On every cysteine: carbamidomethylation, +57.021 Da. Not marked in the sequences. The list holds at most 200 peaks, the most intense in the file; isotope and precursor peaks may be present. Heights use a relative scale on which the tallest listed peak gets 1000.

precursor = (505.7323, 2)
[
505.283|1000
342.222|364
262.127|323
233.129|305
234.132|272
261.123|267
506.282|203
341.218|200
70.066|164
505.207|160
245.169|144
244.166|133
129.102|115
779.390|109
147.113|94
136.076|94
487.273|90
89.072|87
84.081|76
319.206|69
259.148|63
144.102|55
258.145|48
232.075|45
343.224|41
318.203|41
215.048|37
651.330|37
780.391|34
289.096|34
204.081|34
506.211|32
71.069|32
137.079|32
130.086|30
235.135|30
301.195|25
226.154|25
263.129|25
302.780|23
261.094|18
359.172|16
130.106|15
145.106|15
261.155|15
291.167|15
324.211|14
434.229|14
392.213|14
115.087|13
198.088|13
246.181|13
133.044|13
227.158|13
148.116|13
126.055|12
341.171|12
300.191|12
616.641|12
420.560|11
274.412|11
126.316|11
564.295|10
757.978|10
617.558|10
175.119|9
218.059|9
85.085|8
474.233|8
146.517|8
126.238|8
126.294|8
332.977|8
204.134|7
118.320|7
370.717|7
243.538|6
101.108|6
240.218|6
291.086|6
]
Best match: ACGASTATGSK (confidence 90%)
Formula: C38H67N13O17S | Calculated monoisotopic mass: 1009.4499 Da | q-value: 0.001 | Protein's organism: Drosophila melanogaster | Observed mass: 1009.450 Da | Order not shown by the fragments: A1-C2, T6-A7, G9-S10
Marked peaks:
147.113: y1
291.167: y3
392.213: y4
564.295: y6
651.330: y7
779.390: y9
232.075: b2
289.096: b3
129.102: y1-H2O
130.086: y1-NH3
204.081: a2
84.081: imm(K-NH3)
101.108: imm(K)
133.044: imm(C(cam))
85.085: imm(K-NH3) iso1
130.106: y1-H2O iso1
148.116: y1 iso1
780.391: y9 iso1

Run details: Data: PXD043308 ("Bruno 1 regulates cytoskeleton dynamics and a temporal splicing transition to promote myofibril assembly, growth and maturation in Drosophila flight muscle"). Taxonomy: Drosophila melanogaster. The study examines how the CELF family RNA-binding protein Bruno 1 (Bru1) controls myofibril assembly, growth and maturation and a developmental splicing transition in Drosophila indirect flight muscle. Whole-proteome label-free mass spectrometry compared control (w1118) and bru1 mutant (bru1M2) flight muscle at 72 h after puparium formation and in 1-day adults, with 4 biological replicates per genotype, alongside mRNA-Seq. Sample conditions: material: flight muscle. Protease: trypsin. Tandem mass spectra were obtained on Q Exactive HF by means of HCD fragmentation.